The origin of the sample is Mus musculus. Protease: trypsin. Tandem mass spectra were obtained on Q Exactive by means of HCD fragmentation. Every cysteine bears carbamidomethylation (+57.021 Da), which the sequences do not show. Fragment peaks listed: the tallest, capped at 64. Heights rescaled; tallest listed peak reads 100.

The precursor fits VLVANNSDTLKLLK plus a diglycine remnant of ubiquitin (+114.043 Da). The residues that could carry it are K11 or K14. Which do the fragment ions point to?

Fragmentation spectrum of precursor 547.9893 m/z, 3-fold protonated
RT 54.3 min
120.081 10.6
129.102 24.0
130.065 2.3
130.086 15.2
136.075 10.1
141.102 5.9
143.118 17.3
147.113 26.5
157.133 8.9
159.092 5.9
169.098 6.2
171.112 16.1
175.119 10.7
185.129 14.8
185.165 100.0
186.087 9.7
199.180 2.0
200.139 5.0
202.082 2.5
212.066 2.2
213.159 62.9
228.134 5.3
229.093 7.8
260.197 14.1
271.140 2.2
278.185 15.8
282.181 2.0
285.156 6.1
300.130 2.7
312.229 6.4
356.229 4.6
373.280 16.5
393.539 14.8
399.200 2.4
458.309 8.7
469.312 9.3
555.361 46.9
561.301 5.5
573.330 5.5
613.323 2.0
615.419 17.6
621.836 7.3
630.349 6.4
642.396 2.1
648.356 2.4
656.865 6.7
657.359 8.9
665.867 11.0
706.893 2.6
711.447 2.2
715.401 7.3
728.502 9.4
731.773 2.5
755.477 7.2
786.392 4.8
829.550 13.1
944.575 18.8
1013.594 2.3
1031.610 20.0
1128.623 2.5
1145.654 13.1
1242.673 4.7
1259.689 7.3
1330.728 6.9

The ion evidence from y1 at 147.113, y2 at 260.197 and y3 at 373.280 matches a modified K11 and not a modification on K14. The modification lies on K11, hence VLVANNSDTLK[+114.0429]LLK.

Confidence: 0.99
Annotation:
129.102 → y1-H2O
130.086 → y1-NH3
143.118 → VA-CO internal
147.113 → y1
171.112 → VA internal
185.165 → a2
186.087 → AN internal
202.082 → NS internal
213.159 → b2
229.093 → NN internal
260.197 → y2
285.156 → VAN internal
300.130 → ANN internal
312.229 → b3
356.229 → LK[+114.0429] internal
373.280 → y3
399.200 → VANN internal
469.312 → LK[+114.0429]L internal
573.330 → y9²⁺
615.419 → y4
621.836 → y10-NH3²⁺
630.349 → y10²⁺
656.865 → y11-H2O²⁺
657.359 → y11-NH3²⁺
665.867 → y11²⁺
706.893 → y12-NH3²⁺
715.401 → y12²⁺
728.502 → y5
829.550 → y6
944.575 → y7
1013.594 → y8-H2O
1031.610 → y8
1128.623 → y9-NH3
1145.654 → y9
1242.673 → y10-NH3
1259.689 → y10
1330.728 → y11